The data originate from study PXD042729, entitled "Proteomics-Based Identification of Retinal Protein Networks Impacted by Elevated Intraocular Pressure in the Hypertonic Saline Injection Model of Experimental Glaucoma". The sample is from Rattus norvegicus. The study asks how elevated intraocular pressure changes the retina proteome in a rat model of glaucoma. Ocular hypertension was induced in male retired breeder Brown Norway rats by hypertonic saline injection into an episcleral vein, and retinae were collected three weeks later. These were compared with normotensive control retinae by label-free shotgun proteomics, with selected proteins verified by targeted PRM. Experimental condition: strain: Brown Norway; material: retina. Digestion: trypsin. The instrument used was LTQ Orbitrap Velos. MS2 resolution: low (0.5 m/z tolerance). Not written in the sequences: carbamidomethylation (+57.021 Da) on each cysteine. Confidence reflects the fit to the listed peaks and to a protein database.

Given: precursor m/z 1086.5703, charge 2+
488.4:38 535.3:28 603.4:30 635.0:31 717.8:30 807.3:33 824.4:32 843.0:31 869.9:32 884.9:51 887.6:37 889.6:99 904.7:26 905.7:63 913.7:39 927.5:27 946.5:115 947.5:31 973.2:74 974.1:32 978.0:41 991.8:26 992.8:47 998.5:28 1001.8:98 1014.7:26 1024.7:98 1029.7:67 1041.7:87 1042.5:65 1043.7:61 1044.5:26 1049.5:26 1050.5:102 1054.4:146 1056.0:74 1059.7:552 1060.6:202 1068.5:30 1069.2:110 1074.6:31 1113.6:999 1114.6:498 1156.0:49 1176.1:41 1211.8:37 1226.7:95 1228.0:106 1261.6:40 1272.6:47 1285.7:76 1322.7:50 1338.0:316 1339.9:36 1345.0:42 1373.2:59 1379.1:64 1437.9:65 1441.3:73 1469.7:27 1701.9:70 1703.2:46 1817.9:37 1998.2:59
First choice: AVGKDNFTLIPEGINGIEER [confident]
Mods: none | Elemental formula: C95H154N26O32 | Error: +1.7 ppm | Share of listed intensity explained: 55% | Bonds covered: 8 of 19 | From protein: Dihydropyrimidinase-related protein 4 (Dpysl4, Q62951) | Species: Rattus norvegicus | Neutral mass: 2171.126 Da
Peak identities:
603.4: y5
887.6: y8
946.5: b9
947.5: b9 iso1
973.2: y17^2
998.5: y9-18
1001.8: y18^2
1041.7: b10-18
1059.7: b10
1060.6: b10 iso1
1113.6: y10
1114.6: y10 iso1
1226.7: y11
1285.7: b12
1322.7: y12-17
1339.9: y12
1437.9: b14-18
1701.9: y15